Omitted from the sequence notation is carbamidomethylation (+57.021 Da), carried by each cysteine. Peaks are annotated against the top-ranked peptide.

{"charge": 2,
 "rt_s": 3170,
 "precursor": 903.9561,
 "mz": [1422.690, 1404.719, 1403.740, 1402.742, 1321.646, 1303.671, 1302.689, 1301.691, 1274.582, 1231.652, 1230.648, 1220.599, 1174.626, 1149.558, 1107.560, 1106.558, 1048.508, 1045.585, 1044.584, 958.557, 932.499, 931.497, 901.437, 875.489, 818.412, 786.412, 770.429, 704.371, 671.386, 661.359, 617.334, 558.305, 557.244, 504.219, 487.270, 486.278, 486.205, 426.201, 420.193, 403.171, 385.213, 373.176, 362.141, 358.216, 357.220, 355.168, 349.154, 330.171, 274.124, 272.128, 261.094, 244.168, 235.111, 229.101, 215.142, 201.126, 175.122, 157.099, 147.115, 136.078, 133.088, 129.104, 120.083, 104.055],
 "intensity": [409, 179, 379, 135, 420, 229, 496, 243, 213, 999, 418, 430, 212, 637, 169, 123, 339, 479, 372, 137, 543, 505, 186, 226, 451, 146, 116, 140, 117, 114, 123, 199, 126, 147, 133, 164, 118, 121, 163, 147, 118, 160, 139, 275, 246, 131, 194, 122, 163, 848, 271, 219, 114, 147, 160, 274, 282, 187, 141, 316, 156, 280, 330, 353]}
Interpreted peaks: 147.12 y1 +K | 244.17 y2 +P | 358.22 y3 +N | 671.39 y6 +IAE | 786.41 y7 +D | 901.44 y8 +D | 1048.51 y9 +F | 1149.56 y10 +T | 1220.60 y11 +A | 1321.65 y12 +T | 1422.69 y13 +T | 157.10 b2 +GV | 272.13 b3 +D | 385.21 b4 +I | 129.10 a2 | 357.22 a4 | 330.17 internal-DIT | 120.08 Imm-F
Candidate: GVDITTATFDDIAENPK, 99%
PTMs: none
Chemical formula: C78H123N19O30
Monoisotopic mass: 1805.8683 Da
Intensity explained: 33%
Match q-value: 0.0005
Precursor neutral mass: 1805.898 Da
Further peaks fit a co-eluting peptide: AAMETAGEIINSAELER (2+, m/z 902.95): 175.12 y1 | 274.12 b3 | 403.17 b4 | 504.22 b5 | 617.33 y5 | 704.37 y6 | 818.41 y7 | 931.50 y8 | 1044.58 y9 | 1230.65 y11 | 1301.69 y12 | 1402.74 y13

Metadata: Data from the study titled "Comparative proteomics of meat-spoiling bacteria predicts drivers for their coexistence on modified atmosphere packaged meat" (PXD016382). Conditions of this sample: material: bacterial cells; medium: meat simulation medium; time: exponential growth phase. Enzymatic digestion was performed using trypsin. The mass spectrometer used was Q Exactive HF-X, with HCD as the fragmentation method.